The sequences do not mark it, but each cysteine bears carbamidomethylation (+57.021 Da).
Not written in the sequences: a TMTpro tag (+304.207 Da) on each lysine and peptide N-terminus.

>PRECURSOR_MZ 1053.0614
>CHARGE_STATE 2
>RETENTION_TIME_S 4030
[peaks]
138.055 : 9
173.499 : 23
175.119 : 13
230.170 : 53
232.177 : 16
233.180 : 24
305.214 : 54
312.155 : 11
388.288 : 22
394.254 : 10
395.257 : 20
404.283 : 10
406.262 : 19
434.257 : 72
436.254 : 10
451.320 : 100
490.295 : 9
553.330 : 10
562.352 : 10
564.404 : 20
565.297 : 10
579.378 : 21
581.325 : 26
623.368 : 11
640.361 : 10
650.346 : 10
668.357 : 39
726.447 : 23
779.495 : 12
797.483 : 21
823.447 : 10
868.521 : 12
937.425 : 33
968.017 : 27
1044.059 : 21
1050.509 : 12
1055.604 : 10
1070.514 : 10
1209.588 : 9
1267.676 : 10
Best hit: EMQEDIFESQLK
P(correct): 0.99
Modified residues: only the fixed ones
Share of listed intensity explained: 43%
Bonds covered: 7 of 11
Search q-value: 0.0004
From protein: Centrosomal protein of 120 kDa (Cep120, D4A3J3)
Protein positions: 665-676
Neutral mass: 2104.108 Da
Fragment annotation: 451.320 [y1]; 434.257 [b1]; 305.214 [cleaved tag]; 937.425 [b5]; 1044.059 [p-H2O 2+]; 564.404 [y2]; 406.262 [a1]; 779.495 [y4]; 1050.509 [b6]; 565.297 [b2]; 1055.604 [y6]

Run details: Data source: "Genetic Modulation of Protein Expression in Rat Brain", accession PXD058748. Biological source: Rattus norvegicus. Conditions of this sample: material: whole brain. Enzyme used for proteolysis: trypsin. The instrument was Orbitrap Fusion, and the fragmentation method was HCD.